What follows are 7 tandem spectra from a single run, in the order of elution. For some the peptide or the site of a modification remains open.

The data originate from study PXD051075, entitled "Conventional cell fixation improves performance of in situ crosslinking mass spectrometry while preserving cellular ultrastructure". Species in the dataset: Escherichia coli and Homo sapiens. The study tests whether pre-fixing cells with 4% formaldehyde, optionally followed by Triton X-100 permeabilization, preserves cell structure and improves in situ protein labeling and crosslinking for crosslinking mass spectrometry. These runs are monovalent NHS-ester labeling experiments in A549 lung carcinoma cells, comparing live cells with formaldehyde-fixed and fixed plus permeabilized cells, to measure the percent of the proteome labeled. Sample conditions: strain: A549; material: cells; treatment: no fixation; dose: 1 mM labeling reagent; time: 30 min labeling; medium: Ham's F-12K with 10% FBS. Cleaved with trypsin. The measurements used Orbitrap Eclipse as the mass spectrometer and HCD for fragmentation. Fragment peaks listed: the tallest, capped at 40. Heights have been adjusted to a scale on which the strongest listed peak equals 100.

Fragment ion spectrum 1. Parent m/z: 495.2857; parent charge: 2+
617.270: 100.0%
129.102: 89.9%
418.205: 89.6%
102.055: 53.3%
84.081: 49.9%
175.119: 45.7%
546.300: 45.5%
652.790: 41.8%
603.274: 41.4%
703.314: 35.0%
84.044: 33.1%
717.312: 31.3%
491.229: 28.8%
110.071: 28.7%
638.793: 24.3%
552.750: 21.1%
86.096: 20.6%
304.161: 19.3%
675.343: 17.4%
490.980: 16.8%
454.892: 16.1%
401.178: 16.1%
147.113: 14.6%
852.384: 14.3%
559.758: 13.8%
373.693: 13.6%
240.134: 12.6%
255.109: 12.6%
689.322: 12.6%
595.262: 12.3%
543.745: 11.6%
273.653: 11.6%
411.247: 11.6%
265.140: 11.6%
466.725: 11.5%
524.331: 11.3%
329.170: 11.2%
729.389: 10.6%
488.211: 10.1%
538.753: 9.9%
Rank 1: ITNHIHVR 90%
Share of listed intensity explained: 11%
Taxon: Homo sapiens
Peak labels: 175.119 is y1+ +R, 411.247 is y3+ +HV, 524.331 is y4+ +I, 86.096 is Imm-L/I, 110.071 is Imm-H

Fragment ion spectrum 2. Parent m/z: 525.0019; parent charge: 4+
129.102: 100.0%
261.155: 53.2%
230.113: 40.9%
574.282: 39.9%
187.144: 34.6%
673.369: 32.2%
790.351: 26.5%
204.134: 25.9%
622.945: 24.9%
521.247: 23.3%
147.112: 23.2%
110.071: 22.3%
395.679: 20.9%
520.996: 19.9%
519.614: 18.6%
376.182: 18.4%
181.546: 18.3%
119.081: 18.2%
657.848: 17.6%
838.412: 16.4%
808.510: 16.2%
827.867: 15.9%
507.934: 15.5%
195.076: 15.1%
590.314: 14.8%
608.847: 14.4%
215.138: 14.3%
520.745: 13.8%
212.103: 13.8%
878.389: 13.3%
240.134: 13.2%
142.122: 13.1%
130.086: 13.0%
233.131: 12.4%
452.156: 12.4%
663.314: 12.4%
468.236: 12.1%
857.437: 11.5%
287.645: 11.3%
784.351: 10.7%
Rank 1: KKC(+57.02)PSTHSEELHDC(+57.02)IQK 60% / another sequence or form 40%
Peak labels: 147.112 is y1+ +K, 663.314 is y5+, 129.102 is b2++ +KK, 130.086 is y1-NH3+, 520.745 is prec-NH3++++, 110.071 is Imm-H, 520.996 is prec-NH3++++ isotope, 521.247 is prec-NH3++++ 2nd isotope

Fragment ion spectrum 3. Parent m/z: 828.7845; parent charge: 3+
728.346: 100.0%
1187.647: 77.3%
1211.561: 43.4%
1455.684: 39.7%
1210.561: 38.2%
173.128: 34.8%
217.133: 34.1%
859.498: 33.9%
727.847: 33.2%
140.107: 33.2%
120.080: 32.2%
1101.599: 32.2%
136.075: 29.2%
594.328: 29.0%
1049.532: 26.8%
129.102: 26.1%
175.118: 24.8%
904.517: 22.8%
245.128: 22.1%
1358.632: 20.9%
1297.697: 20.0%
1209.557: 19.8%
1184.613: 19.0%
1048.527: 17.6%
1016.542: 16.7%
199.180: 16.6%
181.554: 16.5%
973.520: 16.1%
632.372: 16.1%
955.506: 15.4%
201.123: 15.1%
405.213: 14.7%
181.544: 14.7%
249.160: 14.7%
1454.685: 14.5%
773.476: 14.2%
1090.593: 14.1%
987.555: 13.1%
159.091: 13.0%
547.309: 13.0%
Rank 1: KLGPVTETETQLPWMLIGETLK 90%
Share of listed intensity explained: 25%
Taxon: Homo sapiens
Peak labels: 547.309 is y5+, 773.476 is y7+ +LI, 904.517 is y8+ +M, 1090.593 is y9+ +W, 1187.647 is y10+ +P, 594.328 is y10++, 955.506 is b9+, 1184.613 is b11+ +TQ, 1297.697 is b12+ +L, 129.102 is y1-H2O+, 159.091 is Imm-W

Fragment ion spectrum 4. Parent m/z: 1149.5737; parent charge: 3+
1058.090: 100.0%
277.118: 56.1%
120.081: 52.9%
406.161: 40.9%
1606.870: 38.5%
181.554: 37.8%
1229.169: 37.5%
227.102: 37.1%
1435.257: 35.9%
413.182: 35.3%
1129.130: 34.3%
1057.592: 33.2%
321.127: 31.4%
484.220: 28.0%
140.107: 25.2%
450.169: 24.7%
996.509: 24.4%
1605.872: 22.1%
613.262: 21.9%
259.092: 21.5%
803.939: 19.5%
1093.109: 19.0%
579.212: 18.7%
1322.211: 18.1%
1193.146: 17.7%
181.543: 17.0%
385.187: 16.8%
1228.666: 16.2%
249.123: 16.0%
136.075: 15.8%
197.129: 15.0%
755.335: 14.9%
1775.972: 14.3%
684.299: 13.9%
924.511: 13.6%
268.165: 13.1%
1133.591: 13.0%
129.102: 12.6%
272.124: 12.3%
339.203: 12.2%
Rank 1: (+42.01)-MFEEPEWAEAAPVAAGLGPVISRPPPAASSQNK 90%
Share of listed intensity explained: 52%
Taxon: Homo sapiens
Peak labels: 996.509 is y10+, 1605.872 is y16+, 1775.972 is y18+ +GL, 1057.592 is y22++, 1093.109 is y23++ +A, 1193.146 is y25++ +EA, 1228.666 is y26++ +A, 321.127 is b2+ +(+42.01)-MF, 450.169 is b3+ +E, 579.212 is b4+ +E, 129.102 is y1-H2O+, 268.165 is internal APV, 272.124 is internal AEA, 339.203 is internal AAPV, 406.161 is internal FEE, 413.182 is internal PEW, 484.220 is internal PEWA, 613.262 is internal PEWAE, 684.299 is internal PEWAEA, 120.081 is Imm-F, 1229.169 is y26++ isotope, 1606.870 is y16+ isotope

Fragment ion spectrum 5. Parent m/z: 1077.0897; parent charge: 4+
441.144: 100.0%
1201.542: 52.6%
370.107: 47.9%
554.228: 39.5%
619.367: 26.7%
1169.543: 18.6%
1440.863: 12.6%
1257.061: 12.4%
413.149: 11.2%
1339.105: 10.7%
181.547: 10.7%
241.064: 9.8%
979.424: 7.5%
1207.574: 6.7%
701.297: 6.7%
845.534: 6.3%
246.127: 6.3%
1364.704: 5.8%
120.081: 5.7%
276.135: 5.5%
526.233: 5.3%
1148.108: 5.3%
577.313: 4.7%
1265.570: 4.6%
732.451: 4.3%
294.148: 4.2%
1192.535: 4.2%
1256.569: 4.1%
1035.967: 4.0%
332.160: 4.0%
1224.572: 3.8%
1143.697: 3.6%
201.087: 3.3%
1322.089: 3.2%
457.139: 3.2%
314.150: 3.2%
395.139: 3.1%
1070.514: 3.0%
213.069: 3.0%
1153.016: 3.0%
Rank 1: C(+57.02)LGTQLPNNRPLPPLFNFSAGELSIQPSLNAILIPPHLR 60% / another sequence or form 40%
Peak labels: 619.367 is y5+, 732.451 is y6+ +I, 845.534 is y7+ +L, 1143.697 is y10+ +NAI, 1440.863 is y13+ +PSL, 1364.704 is b12+, 246.127 is a2+, 120.081 is Imm-F

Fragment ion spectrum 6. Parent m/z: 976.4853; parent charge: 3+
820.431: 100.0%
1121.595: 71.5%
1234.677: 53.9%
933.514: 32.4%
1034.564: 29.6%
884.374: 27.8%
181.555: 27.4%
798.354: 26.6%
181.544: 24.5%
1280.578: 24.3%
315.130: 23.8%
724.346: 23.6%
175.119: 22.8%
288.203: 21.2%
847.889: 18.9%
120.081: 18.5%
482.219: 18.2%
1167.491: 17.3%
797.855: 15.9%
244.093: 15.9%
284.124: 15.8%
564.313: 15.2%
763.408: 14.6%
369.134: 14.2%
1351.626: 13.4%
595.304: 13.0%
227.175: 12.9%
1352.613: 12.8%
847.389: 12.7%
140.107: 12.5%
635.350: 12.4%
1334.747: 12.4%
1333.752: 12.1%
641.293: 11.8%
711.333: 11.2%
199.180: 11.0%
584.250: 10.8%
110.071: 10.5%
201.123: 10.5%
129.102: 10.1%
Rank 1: AC(+57.02)HILEC(+57.02)PEGLAQDVISTIGQAFELR 99%
Share of listed intensity explained: 87%
Taxon: Homo sapiens
Peak labels: 175.119 is y1+ +R, 288.203 is y2+ +L, 564.313 is y4+ +FE, 635.350 is y5+ +A, 763.408 is y6+ +Q, 820.431 is y7+ +G, 933.514 is y8+ +I, 1034.564 is y9+ +T, 1121.595 is y10+ +S, 1234.677 is y11+ +I, 1333.752 is y12+ +V, 369.134 is b3+ +AC(+57.02)H, 482.219 is b4+ +I, 595.304 is b5+ +L, 724.346 is b6+ +E, 884.374 is b7+ +C(+57.02), 1167.491 is b10+ +PEG, 584.250 is b10++, 1280.578 is b11+ +L, 1351.626 is b12+ +A, 797.855 is b14++ +QD, 847.389 is b15++ +V, 199.180 is internal IL-CO, 201.123 is internal IS, 227.175 is internal IL, 244.093 is internal QD, 284.124 is internal PEG, 315.130 is internal AQD, 110.071 is Imm-H, 120.081 is Imm-F, 798.354 is b14++ isotope, 847.889 is b15++ isotope, 1334.747 is y12+ isotope

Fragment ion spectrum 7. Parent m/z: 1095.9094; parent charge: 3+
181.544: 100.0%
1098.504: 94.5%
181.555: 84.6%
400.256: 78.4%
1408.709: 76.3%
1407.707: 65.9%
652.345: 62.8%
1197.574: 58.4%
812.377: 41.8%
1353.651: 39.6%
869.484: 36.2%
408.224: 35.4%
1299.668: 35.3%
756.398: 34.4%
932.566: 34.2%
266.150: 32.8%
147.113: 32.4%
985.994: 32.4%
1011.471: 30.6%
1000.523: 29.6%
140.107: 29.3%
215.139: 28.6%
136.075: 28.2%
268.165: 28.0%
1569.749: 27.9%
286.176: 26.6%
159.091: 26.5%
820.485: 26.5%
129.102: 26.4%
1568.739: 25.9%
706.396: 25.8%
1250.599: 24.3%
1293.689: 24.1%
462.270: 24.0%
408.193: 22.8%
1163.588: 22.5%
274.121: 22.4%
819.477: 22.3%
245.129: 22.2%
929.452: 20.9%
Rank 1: TLPPAPVLMLLSTDGVLC(+57.02)PFYMINQNPGVK 90%
Share of listed intensity explained: 38%
Taxon: Homo sapiens
Peak labels: 147.113 is y1+ +K, 400.256 is y4+ +PGV, 756.398 is y7+ +NQN, 869.484 is y8+ +I, 1000.523 is y9+ +M, 1163.588 is y10+ +Y, 1407.707 is y12+ +PF, 215.139 is b2+ +TL, 129.102 is y1-H2O+, 286.176 is y3-NH3+, 462.270 is b5-H2O+, 266.150 is internal PPA, 268.165 is internal APV, 408.193 is internal PFY, 136.075 is Imm-Y, 1408.709 is y12+ isotope
Looks chimeric with: AITISSALQAGTVWVNC(+57.02)YGVVSAQC(+57.02)PFGGFK, 3+, precursor 1096.88. Ions: 408.224 is y4+, 652.345 is y6+, 812.377 is y7+, 1011.471 is y9+, 1098.504 is y10+, 1197.574 is y11+